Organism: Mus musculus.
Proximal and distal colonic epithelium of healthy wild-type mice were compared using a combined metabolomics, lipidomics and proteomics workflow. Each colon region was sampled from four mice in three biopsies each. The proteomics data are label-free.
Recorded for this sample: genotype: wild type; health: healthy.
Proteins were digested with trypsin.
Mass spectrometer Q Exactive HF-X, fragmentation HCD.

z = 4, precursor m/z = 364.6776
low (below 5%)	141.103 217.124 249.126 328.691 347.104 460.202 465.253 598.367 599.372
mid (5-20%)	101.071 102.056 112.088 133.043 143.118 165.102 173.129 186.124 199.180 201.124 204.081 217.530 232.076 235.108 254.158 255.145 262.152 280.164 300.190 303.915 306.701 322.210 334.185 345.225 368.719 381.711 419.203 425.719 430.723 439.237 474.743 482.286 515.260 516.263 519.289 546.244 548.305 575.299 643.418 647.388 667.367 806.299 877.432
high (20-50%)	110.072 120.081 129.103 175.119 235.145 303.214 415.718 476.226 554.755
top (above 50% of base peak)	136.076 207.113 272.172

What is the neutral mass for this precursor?
1454.681 Da. Working: subtract the proton mass 1.00728 from the m/z, then multiply by 4.

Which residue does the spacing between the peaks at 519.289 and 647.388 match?
Here the gap is 128.099, a match for lysine (K) with its residue mass of 128.095.

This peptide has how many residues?
Its length is 12 residues.

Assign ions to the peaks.
immonium R-NH3 112.09
immonium F 120.08
immonium C(cam) 133.04
a2 173.13
y1 175.12
b2 201.12
y2 303.21
int C[Carbamidomethyl]AD 347.10
y6++ 381.71
y10+++ 419.20
b8-H2O++ 460.20
y8++ 474.74
y4 519.29
y9-NH3++ 546.24
y9++ 554.76
y5 647.39
y7 877.43

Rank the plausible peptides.
  ISFC[Carbamidomethyl]ADDKTDKR, secure, 99%

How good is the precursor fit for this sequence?
Since the calculated m/z is 364.6779, the error works out to -0.7 ppm.